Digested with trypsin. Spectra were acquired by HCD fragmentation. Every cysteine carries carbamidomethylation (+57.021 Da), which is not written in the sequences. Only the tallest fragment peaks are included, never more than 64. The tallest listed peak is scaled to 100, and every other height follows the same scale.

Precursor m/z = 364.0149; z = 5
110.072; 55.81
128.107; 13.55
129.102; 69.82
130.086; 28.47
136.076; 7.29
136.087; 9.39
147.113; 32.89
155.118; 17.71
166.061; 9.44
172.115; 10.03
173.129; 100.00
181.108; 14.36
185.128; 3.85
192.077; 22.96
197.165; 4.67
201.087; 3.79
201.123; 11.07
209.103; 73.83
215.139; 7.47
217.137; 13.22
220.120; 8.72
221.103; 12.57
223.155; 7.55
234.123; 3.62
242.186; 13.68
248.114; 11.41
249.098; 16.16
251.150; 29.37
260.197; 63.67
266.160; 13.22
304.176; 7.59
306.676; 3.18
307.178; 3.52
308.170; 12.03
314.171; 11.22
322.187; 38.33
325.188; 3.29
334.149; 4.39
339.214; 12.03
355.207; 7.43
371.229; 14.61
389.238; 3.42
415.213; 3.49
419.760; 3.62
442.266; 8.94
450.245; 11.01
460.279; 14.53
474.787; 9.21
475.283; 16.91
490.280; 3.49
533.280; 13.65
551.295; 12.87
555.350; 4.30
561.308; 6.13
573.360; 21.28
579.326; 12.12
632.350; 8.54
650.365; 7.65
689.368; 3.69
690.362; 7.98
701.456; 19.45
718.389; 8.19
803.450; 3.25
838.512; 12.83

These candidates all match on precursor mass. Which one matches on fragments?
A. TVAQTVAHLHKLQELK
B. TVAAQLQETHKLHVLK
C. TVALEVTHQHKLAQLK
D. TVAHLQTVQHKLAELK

Select D (TVAHLQTVQHKLAELK).

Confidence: firm
Labelled peaks: 173.129 a2; 209.103 int. AH; 129.102 y1-H2O; 260.197 y2; 110.072 H immonium; 322.187 int. AHL; 147.113 y1; 251.150 int. HL; 130.086 y1-NH3; 573.360 y5; 701.456 y6; 371.229 y3-H2O; 460.279 y4; 181.108 int. AH-CO; 242.186 y2-H2O; 266.160 int. HK; 838.512 y7; 308.170 int. VAH; 314.171 int. LAE; 201.123 b2; 450.245 int. AHLQ; 474.787 y8-H2O 2+; 442.266 y4-H2O; 632.350 b6-H2O; 650.365 b6; 223.155 int. HL-CO; 555.350 y5-H2O; 185.128 int. LA; 201.087 int. AE; 419.760 y7 2+; 389.238 y3